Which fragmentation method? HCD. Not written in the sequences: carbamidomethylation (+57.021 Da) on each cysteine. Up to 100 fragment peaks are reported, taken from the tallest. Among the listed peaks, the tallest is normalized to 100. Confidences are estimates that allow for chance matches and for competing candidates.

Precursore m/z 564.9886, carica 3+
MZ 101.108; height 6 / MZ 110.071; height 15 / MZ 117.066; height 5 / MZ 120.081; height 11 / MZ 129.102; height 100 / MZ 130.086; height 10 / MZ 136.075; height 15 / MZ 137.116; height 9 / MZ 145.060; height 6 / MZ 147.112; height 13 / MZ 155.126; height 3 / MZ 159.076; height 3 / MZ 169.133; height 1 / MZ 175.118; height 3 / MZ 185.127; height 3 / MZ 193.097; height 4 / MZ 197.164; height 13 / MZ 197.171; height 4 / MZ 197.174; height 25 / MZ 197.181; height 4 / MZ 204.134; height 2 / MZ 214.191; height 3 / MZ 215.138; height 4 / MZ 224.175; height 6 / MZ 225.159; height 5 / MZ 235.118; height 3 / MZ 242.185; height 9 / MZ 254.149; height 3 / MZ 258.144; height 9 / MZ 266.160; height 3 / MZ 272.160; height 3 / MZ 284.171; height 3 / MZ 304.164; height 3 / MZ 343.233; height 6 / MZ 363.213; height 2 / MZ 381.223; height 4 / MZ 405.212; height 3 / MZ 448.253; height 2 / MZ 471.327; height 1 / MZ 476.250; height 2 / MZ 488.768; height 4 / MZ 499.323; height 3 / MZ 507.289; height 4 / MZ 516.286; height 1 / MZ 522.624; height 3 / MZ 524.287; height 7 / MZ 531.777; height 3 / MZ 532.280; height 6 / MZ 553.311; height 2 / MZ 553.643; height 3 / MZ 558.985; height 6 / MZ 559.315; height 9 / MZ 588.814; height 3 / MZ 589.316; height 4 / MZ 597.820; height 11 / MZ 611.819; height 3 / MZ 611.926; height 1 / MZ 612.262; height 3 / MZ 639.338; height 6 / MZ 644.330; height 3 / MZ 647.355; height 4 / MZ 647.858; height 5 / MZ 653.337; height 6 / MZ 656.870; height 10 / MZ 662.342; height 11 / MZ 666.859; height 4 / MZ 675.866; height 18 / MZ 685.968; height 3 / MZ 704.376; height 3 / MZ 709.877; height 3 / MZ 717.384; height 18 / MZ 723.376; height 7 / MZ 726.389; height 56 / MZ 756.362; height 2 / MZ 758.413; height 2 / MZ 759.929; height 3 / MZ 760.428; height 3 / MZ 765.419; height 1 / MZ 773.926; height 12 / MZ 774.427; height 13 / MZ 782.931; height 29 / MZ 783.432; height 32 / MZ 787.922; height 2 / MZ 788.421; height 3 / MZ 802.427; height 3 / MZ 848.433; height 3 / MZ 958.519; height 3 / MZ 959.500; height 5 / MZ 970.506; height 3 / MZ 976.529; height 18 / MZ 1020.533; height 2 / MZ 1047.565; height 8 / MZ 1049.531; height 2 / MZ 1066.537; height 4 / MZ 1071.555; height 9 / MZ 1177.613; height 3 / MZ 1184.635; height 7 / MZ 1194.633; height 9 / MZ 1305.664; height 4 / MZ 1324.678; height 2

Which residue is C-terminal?
The residue is lysine (K).

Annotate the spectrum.
101.108  a1
110.071  imm H
120.081  imm F
129.102  y1-18
130.086  y1-17
147.112  y1
159.076  internal-TG
214.191  a2
215.138  internal-LT
224.175  b2-18
225.159  b2-17
235.118  internal-PH
242.185  b2
254.149  internal-LTG-18
258.144  internal-TGV
266.160  y2-18
272.160  internal-LTG
284.171  y2
304.164  internal-GVF
343.233  b3
363.213  y3-18
381.223  y3
405.212  internal-TGVF
471.327  a5
488.768  y9^2+
499.323  b5
524.287  y10^2+
558.985  prec-18^3+
559.315  prec-17^3+
588.814  y11-18^2+
589.316  y11-18^2+ isotope
597.820  y11^2+
647.355  y12^2+
647.858  b13-18^2+
656.870  b13^2+
666.859  y13-18^2+
675.866  y13^2+
717.384  y14-18^2+
723.376  y7
726.389  y14^2+
765.419  b15-17^2+
773.926  b15^2+
774.427  b15^2+ isotope
782.931  y15^2+
783.432  y15^2+ isotope
958.519  y9-18
959.500  y9-17
976.529  y9
1047.565  y10
1177.613  y11-17
1194.633  y11

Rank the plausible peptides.
1. KLTGVFAPRPSTGPHK | 0.99

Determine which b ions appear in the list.
b2, b3, b5, b13 and b15.

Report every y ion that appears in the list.
y1, y2, y3, y7, y9, y10, y11, y12, y13, y14 and y15.

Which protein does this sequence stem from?
Small ribosomal subunit protein eS4, X isoform (RPS4X, P62701), residues 22 to 37; it is shared, with other genes numbering 2.